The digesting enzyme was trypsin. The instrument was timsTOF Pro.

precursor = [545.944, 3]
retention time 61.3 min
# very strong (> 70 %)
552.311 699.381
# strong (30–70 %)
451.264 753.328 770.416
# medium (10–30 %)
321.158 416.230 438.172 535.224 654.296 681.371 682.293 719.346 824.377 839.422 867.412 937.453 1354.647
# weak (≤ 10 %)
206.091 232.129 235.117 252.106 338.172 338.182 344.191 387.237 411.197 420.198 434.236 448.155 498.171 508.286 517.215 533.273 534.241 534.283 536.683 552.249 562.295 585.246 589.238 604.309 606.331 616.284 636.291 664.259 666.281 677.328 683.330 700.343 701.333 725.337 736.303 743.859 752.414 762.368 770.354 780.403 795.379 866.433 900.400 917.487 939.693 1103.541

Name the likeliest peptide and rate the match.
LAPHNADFAFTLYR, probability 99%

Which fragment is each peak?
[(699.381, "y5+"), (552.311, "y4+"), (770.416, "y6+"), (451.264, "y3+"), (535.224, "internal PHNAD"), (719.346, "b7+"), (682.293, "internal PHNADF"), (1354.647, "y11+"), (438.172, "internal HNAD"), (681.371, "y5-H2O+"), (937.453, "b9+"), (321.158, "y2-NH3+"), (917.487, "y7+"), (533.273, "b5+"), (434.236, "y3-NH3+"), (752.414, "y6-H2O+"), (701.333, "b7-H2O+"), (235.117, "internal PH"), (338.182, "y2+"), (420.198, "internal APHN"), (1103.541, "y9+"), (534.241, "b10-NH3++"), (604.309, "b6+"), (252.106, "internal HN")]

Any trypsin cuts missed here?
There are none.

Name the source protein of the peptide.
Alpha-1-antiproteinase-like protein (antiprot1, A0A8C7PFG9, Oncorhynchus mykiss), residues 71 to 84.

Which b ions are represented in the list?
b5, b6, b7 and b9.